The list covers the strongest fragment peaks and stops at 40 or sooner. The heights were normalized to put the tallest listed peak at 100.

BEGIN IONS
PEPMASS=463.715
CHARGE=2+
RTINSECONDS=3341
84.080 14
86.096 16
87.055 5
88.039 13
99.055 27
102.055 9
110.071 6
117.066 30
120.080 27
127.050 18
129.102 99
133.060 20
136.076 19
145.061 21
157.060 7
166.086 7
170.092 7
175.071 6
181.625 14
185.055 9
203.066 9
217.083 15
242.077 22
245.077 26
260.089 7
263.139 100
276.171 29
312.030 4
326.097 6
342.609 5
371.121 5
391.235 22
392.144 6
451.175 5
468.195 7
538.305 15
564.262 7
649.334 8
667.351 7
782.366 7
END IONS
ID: GSDEFKPF - 99%
Chemical formula: C43H59N9O14
Calculated mass: 925.4181 Da
Measured neutral mass: 925.415 Da
Order not shown by the fragments: G1-S2
Ion assignments:
84.080: imm. K-17
88.039: imm. D
102.055: imm. E
117.066: a2
120.080: imm. F
127.050: b2-18
145.061: b2
166.086: y1
175.071: internal SD-28
185.055: internal SD-18
203.066: internal SD
217.083: internal DE-28
242.077: b3-18
245.077: internal DE
260.089: b3
263.139: y2
276.171: internal FK
371.121: b4-18
391.235: y3
392.144: internal DEF
538.305: y4
649.334: y5-18
667.351: y5
782.366: y6

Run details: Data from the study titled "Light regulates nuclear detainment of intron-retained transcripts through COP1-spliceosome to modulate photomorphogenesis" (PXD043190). The sample was obtained from Arabidopsis thaliana. The sample: genotype: DCS2 overexpression (YFP tag); treatment: immunoprecipitation bait DCS2 (YFP tag). Enzymatic digestion was performed using trypsin. Instrument: Orbitrap Fusion; fragmentation: HCD.